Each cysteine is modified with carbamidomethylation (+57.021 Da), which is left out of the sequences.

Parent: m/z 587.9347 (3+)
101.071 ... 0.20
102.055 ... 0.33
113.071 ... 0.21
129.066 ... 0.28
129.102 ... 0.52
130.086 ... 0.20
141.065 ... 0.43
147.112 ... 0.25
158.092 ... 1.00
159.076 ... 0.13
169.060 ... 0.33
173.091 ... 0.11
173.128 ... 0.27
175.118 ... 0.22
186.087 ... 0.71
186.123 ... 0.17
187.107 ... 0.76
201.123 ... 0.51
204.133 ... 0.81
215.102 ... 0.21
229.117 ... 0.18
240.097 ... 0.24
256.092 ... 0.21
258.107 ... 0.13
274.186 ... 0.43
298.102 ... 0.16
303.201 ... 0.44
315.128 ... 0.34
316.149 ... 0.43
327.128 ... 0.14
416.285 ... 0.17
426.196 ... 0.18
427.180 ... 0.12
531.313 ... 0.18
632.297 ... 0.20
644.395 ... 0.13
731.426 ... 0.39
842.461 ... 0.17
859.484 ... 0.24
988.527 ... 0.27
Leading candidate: DVASAGQEADSVNEDVR
Chance of being right: 90%
Mods: none
Formula: C69H112N22O32
Calculated monoisotopic mass: 1760.7813 Da
Precursor error: +0.6 ppm
Backbone bonds with an ion: 4 of 16
Neutral mass: 1760.782 Da
Order not shown by the fragments: D1-V2, A3-V12, N13-D15
Annotated peaks: y(1) = 175.12 | y(2) = 274.19 | y(5) = 632.30 | b(2) = 215.10 | y(1)-NH3 = 158.09 | b(5)-H2O = 426.20 | a(2) = 187.11 | immonium Q = 101.07 | immonium E = 102.06
Further peaks fit a co-eluting peptide: NAEQSLDIVGK [z=2] - y(1) = 147.11 | b(2) = 186.09 | y(2) = 204.13 | y(3) = 303.20 | b(3) = 315.13 | y(4) = 416.29 | y(5) = 531.31 | y(6) = 644.40 | y(7) = 731.43 | y(8) = 859.48 | y(9) = 988.53

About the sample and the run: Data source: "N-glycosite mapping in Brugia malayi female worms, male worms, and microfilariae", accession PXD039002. The sample comes from Brugia malayi. Conditions of this sample: material: microfilariae; time: microfilariae; treatment: PNGase F deglycosylation in 18O water; extract: total tryptic peptides (no enrichment). Digestion enzyme: trypsin. Instrument used: Q Exactive. Fragmentation used: HCD.